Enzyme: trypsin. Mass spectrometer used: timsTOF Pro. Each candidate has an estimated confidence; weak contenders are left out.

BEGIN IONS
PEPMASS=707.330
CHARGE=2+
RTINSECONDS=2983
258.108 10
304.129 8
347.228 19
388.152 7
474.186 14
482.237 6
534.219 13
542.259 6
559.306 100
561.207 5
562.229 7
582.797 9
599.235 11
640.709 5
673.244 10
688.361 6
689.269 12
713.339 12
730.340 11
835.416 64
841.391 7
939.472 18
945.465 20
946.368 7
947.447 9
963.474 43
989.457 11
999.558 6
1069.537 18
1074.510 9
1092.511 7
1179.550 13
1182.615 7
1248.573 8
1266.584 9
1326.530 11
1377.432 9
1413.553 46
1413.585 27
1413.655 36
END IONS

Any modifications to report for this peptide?
The answer is no.

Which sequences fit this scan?
FSSEQEFPDLSK [confident, 99%]

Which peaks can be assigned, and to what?
559.31 y5, 835.42 y7, 963.47 y8, 1413.66 precursor, 945.47 y8-H2O, 347.23 y3, 534.22 EQEF internal, 1179.55 y10, 258.11 EQ internal, 1074.51 y9-H2O, 1266.58 y11, 304.13 b3-H2O, 1248.57 y11-H2O, 1092.51 y9, 688.36 y6-H2O, 482.24 y8++

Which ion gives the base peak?
The identity of the m/z 559.306 peak is y5: the last 5 residues (PDLSK), charge 1+.